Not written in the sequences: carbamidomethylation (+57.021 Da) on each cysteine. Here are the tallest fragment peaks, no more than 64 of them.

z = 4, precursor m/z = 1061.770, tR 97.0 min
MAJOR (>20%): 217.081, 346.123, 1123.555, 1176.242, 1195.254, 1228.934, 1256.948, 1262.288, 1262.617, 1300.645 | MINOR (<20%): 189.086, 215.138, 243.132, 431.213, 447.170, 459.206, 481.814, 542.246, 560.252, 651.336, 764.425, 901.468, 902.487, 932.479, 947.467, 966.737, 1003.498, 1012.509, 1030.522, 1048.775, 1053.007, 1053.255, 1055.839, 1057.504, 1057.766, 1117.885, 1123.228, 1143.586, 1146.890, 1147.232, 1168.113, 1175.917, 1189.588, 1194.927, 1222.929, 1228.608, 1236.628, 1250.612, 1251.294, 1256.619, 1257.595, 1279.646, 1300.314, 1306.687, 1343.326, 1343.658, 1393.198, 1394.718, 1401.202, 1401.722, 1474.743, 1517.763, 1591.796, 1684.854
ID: SEEITTGSAWFSFLESHN(+0.98)KLDKDNLSYIEHIFEISR [favoured] or SEEITTGSAWFSFLESHNKLDKDN(+0.98)LSYIEHIFEISR [outside chance] or SEEITTGSAWFSFLESHNKLDKDNLSYIEHIFEISR picked at isotope +1 [outside chance]
From protein: Astrocytic phosphoprotein PEA-15 (PEA15, Q15121) | Location: 36-71 | Organism: Homo sapiens | Precursor neutral mass: 4243.051 Da
Ion assignments (best match): {"b3": 346.123, "y32^3": 1262.617, "y30^3": 1195.254, "y31^3": 1228.934, "b2": 217.081, "y33^3 M+1": 1300.645, "y27^3": 1123.555, "y29^3": 1176.242, "y28^3": 1147.232, "a2": 189.086, "y34^3 M+1": 1343.658, "b4": 459.206, "y33^3": 1300.314, "b5": 560.252, "y8": 1030.522, "y25^3": 1012.509, "a4": 431.213, "int. IT": 215.138, "y26^2": 1591.796, "y24^2": 1474.743, "precursor-17^4": 1057.504, "y10": 1306.687, "y5": 651.336, "y6": 764.425, "b5-18": 542.246, "y19^2": 1168.113, "y23^2": 1401.202, "y15^2": 932.479, "y34^3": 1343.326, "y27^2": 1684.854, "y20^2": 1236.628, "int. EI": 243.132}

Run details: Species: Homo sapiens. Peptides were produced with trypsin as the protease. The spectra were recorded with HCD fragmentation.